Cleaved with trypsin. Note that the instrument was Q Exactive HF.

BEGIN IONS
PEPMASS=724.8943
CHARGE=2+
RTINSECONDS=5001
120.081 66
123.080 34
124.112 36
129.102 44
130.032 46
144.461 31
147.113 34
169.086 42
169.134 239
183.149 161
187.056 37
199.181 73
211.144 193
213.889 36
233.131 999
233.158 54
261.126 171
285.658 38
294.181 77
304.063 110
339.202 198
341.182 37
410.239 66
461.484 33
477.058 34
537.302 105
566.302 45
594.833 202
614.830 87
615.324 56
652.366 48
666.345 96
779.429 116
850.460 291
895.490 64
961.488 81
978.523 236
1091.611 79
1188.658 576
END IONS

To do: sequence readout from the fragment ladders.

For the precursor at m/z 724.8943 in charge state 2+, the neutral mass is 1447.774 Da.

y ladder from the C-terminus, baseline water + proton = 19.018:
y1 147.113: +128.095 = K
y2 294.181: +147.068 = F
y ion 537.302: +243.121 = a gap that may be D + K, or R + S (this step gives no order)
y ion 666.345: +129.043 = E
y ion 779.429: +113.084 = L/I
y ion 850.460: +71.031 = A
y ion 978.523: +128.063 = Q
y ion 1091.611: +113.088 = L/I
y ion 1188.658: +97.047 = P
From the last y ion to the whole peptide (MH+): 260.12 = a gap that may be L/I + M(+15.99), or P + Y (this step gives no order)

Together the steps give <260.12>PLQALE<243.121>FK, with each open stretch written as its mass. L = Leu or Ile.

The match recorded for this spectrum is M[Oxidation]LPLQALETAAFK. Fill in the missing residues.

M[Oxidation]L accounts for the 260.12 gap (calc. 260.119).
TAA accounts for the 243.121 gap (calc. 243.122).
The peptide's calculated mass is 1447.774 Da.

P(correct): 99%
Fragment ions: [(233.131, "a2"), (1188.658, "y11"), (850.460, "y8"), (978.523, "y9"), (594.833, "y11^2"), (339.202, "internal-PLQ"), (211.144, "internal-LP"), (261.126, "b2"), (183.149, "internal-LP-CO"), (779.429, "y7"), (537.302, "y5"), (666.345, "y6"), (961.488, "y9-NH3"), (1091.611, "y10"), (294.181, "y2"), (410.239, "internal-PLQA"), (120.081, "F immonium"), (652.366, "internal-PLQALE"), (129.102, "y1-H2O"), (147.113, "y1")]